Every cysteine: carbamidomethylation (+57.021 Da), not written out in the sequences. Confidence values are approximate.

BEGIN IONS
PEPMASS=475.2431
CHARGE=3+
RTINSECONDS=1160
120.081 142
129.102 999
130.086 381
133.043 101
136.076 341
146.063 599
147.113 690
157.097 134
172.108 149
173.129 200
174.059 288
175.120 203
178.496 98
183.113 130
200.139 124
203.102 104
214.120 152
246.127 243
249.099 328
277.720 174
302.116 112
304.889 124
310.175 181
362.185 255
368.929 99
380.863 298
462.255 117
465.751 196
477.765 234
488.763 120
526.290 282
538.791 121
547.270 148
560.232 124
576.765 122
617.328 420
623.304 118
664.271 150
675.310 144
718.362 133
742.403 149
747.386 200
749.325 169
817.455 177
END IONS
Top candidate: (+42.01)-MQAPHKEHLYK, very high, 99%
Formula: C64H98N18O17S
Theoretical neutral mass: 1422.7078 Da
Precursor error: -0.2 ppm
Intensity explained: 50%
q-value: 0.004
Protein match: Ras-related protein Rab-38 (RAB38, P57729)
Organism: Homo sapiens
What each peak is: 147.113 = y1, 310.175 = y2, 817.455 = y6, 477.765 = y7^2+, 526.290 = y8^2+, 174.059 = b1, 302.116 = b2, 129.102 = y1-H2O, 130.086 = y1-NH3, 617.328 = y10-NH3^2+, 146.063 = a1, 742.403 = internal PHKEHL, 136.076 = immonium Y

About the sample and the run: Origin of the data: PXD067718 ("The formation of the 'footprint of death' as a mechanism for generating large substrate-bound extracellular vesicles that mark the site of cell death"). Biological source: Homo sapiens. The proteins were cleaved with trypsin. Instrument: Orbitrap Eclipse, HCD.